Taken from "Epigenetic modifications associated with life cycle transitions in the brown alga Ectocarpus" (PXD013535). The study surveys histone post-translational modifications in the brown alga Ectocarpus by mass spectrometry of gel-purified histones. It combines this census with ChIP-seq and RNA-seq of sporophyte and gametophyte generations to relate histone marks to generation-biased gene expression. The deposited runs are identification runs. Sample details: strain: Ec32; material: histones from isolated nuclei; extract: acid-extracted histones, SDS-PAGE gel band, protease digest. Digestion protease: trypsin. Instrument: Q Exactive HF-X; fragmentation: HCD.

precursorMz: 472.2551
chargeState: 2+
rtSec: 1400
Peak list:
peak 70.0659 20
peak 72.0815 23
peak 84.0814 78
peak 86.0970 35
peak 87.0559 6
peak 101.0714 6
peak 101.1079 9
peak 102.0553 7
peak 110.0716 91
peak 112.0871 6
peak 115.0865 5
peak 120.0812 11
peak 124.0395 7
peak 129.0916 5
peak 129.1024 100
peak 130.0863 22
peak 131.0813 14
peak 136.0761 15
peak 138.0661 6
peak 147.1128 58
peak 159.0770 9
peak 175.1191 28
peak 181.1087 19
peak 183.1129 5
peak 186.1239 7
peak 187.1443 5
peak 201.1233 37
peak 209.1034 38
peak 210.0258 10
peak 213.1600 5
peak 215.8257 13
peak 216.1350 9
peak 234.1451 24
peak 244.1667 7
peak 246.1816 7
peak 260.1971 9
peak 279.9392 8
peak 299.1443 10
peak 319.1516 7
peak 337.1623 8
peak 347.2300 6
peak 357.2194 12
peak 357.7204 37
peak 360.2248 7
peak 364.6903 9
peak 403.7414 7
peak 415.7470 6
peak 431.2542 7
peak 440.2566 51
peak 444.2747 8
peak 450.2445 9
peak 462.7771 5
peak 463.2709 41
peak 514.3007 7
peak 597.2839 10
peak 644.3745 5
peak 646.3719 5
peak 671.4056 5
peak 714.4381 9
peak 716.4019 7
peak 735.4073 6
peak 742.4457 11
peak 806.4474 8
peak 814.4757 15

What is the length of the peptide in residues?
It contains 8 residues.

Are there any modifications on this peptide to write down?
Yes, as follows: oxidation on M5.

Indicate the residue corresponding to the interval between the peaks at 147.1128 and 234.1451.
gap=87.0323; residue=serine (S); residue mass=87.0320

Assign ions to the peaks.
147.1128 -> y1 | 234.1451 -> y2 | 347.2300 -> y3 | 735.4073 -> y6 | 806.4474 -> y7 | 209.1034 -> b2 | 337.1623 -> b3 | 450.2445 -> b4 | 597.2839 -> b5 | 299.1443 -> b5(2+) | 129.1024 -> y1-H2O | 130.0863 -> y1-NH3 | 216.1350 -> y2-H2O | 671.4056 -> y6-CH4SO | 742.4457 -> y7-CH4SO | 319.1516 -> b3-H2O | 646.3719 -> b6-CH4SO | 181.1087 -> a2 | 440.2566 -> p-CH4SO(2+) | 84.0814 -> Imm-K-NH3 | 86.0970 -> Imm-L/I | 101.0714 -> Imm-Q | 101.1079 -> Imm-K | 110.0716 -> Imm-H

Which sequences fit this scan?
1. HAQLM[+15.9949]LSK (99%)

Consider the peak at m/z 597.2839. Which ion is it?
For m/z 597.2839, the assignment is b5: the first 5 residues (HAQLM), charge 1+.

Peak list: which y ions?
y1, y2, y3, y6 and y7.